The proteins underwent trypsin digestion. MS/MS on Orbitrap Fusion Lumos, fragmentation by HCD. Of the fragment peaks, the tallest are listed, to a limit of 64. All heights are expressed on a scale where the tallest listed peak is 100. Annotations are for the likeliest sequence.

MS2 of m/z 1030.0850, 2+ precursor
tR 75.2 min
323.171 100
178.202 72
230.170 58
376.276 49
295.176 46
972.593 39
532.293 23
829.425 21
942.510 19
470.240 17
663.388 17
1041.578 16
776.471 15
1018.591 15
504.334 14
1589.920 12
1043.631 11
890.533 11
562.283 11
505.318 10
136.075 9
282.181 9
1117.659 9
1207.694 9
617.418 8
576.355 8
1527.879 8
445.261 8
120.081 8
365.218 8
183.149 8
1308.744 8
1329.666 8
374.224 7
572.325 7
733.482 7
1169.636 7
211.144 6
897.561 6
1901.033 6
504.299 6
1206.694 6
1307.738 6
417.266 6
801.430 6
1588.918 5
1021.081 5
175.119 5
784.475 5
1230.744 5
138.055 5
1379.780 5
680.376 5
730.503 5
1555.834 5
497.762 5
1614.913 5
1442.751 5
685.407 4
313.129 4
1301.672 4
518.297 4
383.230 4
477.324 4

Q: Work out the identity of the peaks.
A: [(376.276, "y1"), (504.334, "y2"), (617.418, "y3"), (730.503, "y4"), (890.533, "y5"), (1018.591, "y6"), (1117.659, "y7"), (1230.744, "y8"), (1527.879, "y11"), (1614.913, "y12"), (374.224, "b2"), (445.261, "b3"), (532.293, "b4"), (829.425, "b7"), (942.510, "b8"), (1041.578, "b9"), (1169.636, "b10"), (1329.666, "b11"), (1442.751, "b12"), (1555.834, "b13"), (417.266, "a3"), (504.299, "a4"), (801.430, "a7"), (1301.672, "a11"), (1021.081, "precursor-H2O++"), (230.170, "tag ion")]

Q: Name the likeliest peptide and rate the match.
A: (+229.16)-GSASPAELVQC(+57.02)LLQK(+229.16)
Certainty: 99%
Also possible: none

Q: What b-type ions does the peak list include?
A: b2, b3, b4, b7, b8, b9, b10, b11, b12 and b13.

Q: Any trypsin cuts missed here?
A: Zero.